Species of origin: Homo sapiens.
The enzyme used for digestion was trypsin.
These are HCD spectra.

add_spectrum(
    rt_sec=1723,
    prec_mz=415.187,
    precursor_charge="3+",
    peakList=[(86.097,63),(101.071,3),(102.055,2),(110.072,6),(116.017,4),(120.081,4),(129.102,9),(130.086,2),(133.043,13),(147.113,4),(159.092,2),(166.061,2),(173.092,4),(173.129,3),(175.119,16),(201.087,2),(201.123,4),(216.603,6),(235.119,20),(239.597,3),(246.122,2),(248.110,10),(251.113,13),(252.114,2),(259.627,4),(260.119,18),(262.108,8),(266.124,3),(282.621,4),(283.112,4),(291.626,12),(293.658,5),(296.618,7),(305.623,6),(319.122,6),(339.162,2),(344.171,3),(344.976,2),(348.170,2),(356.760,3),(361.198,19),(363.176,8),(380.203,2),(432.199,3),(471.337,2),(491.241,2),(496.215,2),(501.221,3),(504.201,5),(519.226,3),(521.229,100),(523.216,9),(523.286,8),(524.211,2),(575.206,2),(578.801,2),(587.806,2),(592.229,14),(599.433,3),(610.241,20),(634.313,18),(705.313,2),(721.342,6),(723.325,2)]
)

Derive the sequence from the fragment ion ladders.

The precursor at m/z 415.187 with charge 3+ has a neutral mass of 1242.539 Da.

y series, C-terminal residue first, counted from water plus a proton (19.018):
y1 175.119: +156.101 = R
y2 361.198: +186.079 = W
y3 521.229: +160.031 = C(+57.02)
y4 634.313: +113.084 = L/I
y5 721.342: +87.029 = S
Remainder from the last y ion to MH+: 522.20 = an open gap

The b series goes from the N-terminus, and its starting value is a proton (1.007):
b2 235.119: +234.112 = perhaps A + Y, or F + S, or H + P (order unknown)
b3 363.176: +128.057 = Q
b5 610.241: +247.065 = perhaps C(+57.02) + S (order unknown)
b6 723.325: +113.084 = L/I
The gap from the last b ion to the whole peptide (MH+, less water) is 502.21, which corresponds to an open gap

From b 363.176, y 721.342 and the neutral mass: 160.04 = C(+57.02)

Partial sequence: [234.112 Da]QC(cam)SLC(cam)WR. Mass does not tell L from I, so L stands for either.

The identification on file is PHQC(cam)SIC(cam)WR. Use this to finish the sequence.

PH accounts for the 234.112 gap (calc. 234.112).
Peptide mass: 1242.539 Da (calculated).

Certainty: confident, 99%
Labelled peaks: 86.10 (imm L/I) | 101.07 (imm Q) | 110.07 (imm H) | 133.04 (imm C(cam)) | 159.09 (imm W) | 173.13 (internal SI-CO) | 175.12 (y1) | 201.12 (internal SI) | 235.12 (b2) | 262.11 (b4(2+)) | 266.12 (internal HQ) | 296.62 (b5-H2O(2+)) | 305.62 (b5(2+)) | 344.17 (y2-NH3) | 361.20 (y2) | 363.18 (b3) | 496.22 (y7-H2O(2+)) | 504.20 (y3-NH3) | 521.23 (y3) | 592.23 (b5-H2O) | 610.24 (b5) | 634.31 (y4) | 705.31 (b6-H2O) | 721.34 (y5) | 723.33 (b6)